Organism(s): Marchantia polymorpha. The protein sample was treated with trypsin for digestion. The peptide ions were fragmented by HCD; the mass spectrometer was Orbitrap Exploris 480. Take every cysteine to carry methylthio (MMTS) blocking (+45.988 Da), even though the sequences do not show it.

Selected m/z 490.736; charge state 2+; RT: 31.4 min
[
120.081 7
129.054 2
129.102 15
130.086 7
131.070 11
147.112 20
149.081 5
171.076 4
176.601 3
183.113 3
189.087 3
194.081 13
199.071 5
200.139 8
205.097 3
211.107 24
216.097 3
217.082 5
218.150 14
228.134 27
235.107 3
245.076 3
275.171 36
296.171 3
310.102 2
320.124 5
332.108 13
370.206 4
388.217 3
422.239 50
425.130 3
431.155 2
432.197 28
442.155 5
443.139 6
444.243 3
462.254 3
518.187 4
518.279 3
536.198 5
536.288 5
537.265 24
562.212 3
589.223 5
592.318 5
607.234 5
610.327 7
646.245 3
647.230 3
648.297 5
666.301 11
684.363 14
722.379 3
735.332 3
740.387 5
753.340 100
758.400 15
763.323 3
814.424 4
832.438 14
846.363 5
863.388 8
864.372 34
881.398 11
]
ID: VQSEDFGAK, confident, 99%
Intensity explained: 70% | Backbone bonds with an ion: 7 of 8 | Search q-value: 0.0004 | Cleavage: one end was not made by the enzyme | Order not fixed by the main ion series: S3-E4
Annotation:
[
120.081 7 imm F
129.054 2 none
129.102 15 y1-H2O
130.086 7 y1-NH3
131.070 11 none
147.112 20 y1
149.081 5 none
171.076 4 none
176.601 3 none
183.113 3 none
189.087 3 int SE-CO
194.081 13 none
199.071 5 int SE-H2O
200.139 8 a2
205.097 3 int FG
211.107 24 b2-NH3
216.097 3 int QS
217.082 5 int SE
218.150 14 y2
228.134 27 b2
235.107 3 none
245.076 3 int ED
275.171 36 y3
296.171 3 none
310.102 2 none
320.124 5 int DFG
332.108 13 int SED
370.206 4 none
388.217 3 none
422.239 50 y4
425.130 3 none
431.155 2 none
432.197 28 y8-H2O^2+
442.155 5 none
443.139 6 none
444.243 3 none
462.254 3 none
518.187 4 none
518.279 3 none
536.198 5 none
536.288 5 none
537.265 24 y5
562.212 3 none
589.223 5 none
592.318 5 none
607.234 5 none
610.327 7 none
646.245 3 none
647.230 3 none
648.297 5 y6-H2O
666.301 11 none
684.363 14 none
722.379 3 none
735.332 3 y7-H2O
740.387 5 none
753.340 100 y7
758.400 15 none
763.323 3 b7
814.424 4 none
832.438 14 none
846.363 5 none
863.388 8 y8-H2O
864.372 34 y8-NH3
881.398 11 y8
]